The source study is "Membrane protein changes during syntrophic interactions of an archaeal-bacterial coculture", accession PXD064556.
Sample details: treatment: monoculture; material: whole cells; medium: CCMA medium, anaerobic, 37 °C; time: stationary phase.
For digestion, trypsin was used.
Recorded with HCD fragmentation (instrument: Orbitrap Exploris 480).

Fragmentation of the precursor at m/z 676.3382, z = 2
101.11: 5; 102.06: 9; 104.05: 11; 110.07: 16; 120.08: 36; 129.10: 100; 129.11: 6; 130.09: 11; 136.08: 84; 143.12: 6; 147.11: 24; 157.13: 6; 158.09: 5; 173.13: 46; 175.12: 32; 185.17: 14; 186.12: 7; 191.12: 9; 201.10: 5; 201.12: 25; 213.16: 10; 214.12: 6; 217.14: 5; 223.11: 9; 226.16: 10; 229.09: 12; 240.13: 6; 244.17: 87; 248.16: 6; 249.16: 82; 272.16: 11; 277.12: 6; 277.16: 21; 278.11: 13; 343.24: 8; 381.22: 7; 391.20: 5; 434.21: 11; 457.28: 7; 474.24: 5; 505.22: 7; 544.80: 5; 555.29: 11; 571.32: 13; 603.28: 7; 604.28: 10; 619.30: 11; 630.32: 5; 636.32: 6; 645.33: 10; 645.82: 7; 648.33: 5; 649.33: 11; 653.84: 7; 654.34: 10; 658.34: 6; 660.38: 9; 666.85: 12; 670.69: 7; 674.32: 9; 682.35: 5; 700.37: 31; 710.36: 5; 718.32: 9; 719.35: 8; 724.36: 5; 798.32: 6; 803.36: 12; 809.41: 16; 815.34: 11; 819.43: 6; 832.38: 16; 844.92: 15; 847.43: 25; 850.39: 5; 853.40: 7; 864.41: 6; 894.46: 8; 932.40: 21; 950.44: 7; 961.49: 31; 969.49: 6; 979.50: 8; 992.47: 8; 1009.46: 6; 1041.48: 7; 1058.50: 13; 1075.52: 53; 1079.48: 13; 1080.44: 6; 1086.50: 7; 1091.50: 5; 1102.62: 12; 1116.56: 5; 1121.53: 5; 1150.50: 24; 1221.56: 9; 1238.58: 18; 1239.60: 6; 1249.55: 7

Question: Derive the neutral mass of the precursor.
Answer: It comes to 1350.662 Da, via (m/z − 1.00728) × 2.

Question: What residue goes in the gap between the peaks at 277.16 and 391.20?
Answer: Observed difference: 114.04. Matching residue: asparagine (N). Residue mass: 114.04.

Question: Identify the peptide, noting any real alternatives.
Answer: IYNNFENNVPK (99%)

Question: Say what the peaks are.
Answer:
* 129.10 = y1-H2O
* 244.17 = y2
* 136.08 = Y immonium
* 249.16 = a2
* 1075.52 = y9
* 120.08 = F immonium
* 700.37 = y6
* 961.49 = y8
* 847.43 = y7
* 147.11 = y1
* 277.16 = b2
* 1238.58 = y10
* 571.32 = y5
* 1058.50 = y9-NH3
* 130.09 = y1-NH3
* 226.16 = y2-H2O
* 1221.56 = y10-NH3
* 102.06 = E immonium
* 343.24 = y3
* 457.28 = y4
* 101.11 = K immonium
* 682.35 = y6-H2O
* 391.20 = b3